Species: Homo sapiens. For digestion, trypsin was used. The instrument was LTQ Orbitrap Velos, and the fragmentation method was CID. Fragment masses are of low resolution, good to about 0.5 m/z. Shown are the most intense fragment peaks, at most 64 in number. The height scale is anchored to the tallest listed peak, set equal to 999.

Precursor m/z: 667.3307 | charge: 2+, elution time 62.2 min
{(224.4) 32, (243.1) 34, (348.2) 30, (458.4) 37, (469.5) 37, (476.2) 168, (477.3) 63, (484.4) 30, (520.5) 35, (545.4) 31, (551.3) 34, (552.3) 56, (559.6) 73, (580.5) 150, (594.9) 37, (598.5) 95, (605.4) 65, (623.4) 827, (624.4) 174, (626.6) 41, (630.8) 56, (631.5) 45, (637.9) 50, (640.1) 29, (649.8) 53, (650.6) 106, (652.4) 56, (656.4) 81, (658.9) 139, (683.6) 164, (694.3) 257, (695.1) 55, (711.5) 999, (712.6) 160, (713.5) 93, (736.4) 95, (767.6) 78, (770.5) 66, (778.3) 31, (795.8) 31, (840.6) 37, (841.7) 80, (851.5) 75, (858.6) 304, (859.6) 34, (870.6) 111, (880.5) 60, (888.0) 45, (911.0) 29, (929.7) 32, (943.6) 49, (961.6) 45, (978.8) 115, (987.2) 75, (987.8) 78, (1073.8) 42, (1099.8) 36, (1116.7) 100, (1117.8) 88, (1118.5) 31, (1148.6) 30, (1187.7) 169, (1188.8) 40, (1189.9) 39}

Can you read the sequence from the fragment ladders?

Precursor m/z 667.3307, charge 2+, neutral mass 1332.647 Da.

Beginning at water plus a proton (19.018), read the y ions from the C-terminus:
y 476.2: +457.2 = an unread stretch
y 623.4: +147.2 = F
y 736.4: +113.0 = L/I
Step from the last y ion to MH+: 597.3 = an unread stretch

b ladder, starting at 1.007 for a proton, read from the N-terminus:
b2 243.1: +242.1 = tentatively E + L/I, or K/Q + N, order unknown
b4 484.4: +241.3 = tentatively K/Q + L/I, order unknown
b5 598.5: +114.1 = N
b6 711.5: +113.0 = L/I
b7 858.6: +147.1 = F
b8 987.8: +129.2 = E
b9 1116.7: +128.9 = E
b10 1187.7: +71.0 = A
Difference between MH+ less water and the last b ion: 127.9 = K/Q

These singly charged ions give only part of the sequence: {242.1}{241.3}NLFEEA(K/Q). Read L as L or I.

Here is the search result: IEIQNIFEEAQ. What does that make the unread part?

242.1 Da is IE, whose residues add up to 242.127.
241.3 Da is IQ, whose residues add up to 241.143.
Whole peptide: calculated 1332.656 Da, measured 1332.647.

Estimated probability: 99%
Labelled peaks:
243.1	b2
476.2	y4
477.3	y4 13C
484.4	b4
580.5	b5-H2O
598.5	b5
605.4	y5-H2O
623.4	y5
624.4	y5 13C
683.6	a6
711.5	b6
712.6	b6 13C
736.4	y6
840.6	b7-H2O
858.6	b7
859.6	b7 13C
961.6	y8-NH3
987.8	b8
1116.7	b9
1117.8	b9 13C
1187.7	b10
1188.8	b10 13C